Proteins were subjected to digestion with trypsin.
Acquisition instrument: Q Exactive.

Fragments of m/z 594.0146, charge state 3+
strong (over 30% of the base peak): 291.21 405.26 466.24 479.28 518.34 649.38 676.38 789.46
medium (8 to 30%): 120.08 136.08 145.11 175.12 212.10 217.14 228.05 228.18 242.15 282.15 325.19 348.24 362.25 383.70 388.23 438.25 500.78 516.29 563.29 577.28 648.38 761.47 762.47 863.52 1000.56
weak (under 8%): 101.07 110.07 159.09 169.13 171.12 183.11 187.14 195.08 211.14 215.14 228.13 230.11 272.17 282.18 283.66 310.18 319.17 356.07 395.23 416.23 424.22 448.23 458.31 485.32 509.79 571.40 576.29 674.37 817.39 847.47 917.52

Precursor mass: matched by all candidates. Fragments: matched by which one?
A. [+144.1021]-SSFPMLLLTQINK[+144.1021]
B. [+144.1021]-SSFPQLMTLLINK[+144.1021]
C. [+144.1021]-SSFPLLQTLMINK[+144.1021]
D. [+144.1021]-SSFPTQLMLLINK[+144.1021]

The answer is C.

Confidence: 99%
Peak labels: 101.07 (immonium Q) | 120.08 (immonium F) | 145.11 (whole tag) | 187.14 (internal TL-CO) | 211.14 (internal PL) | 212.10 (internal QT-H2O) | 215.14 (internal TL) | 228.13 (internal IN) | 230.11 (internal QT) | 242.15 (internal LQ) | 291.21 (y1) | 319.17 (b2) | 388.23 (y2-NH3) | 405.26 (y2) | 438.25 (a3) | 448.23 (b3-H2O) | 466.24 (b3) | 518.34 (y3) | 563.29 (b4) | 648.38 (a5) | 649.38 (y4) | 676.38 (b5) | 761.47 (a6) | 762.47 (y5) | 789.46 (b6) | 863.52 (y6) | 917.52 (b7) | 1000.56 (b8-H2O)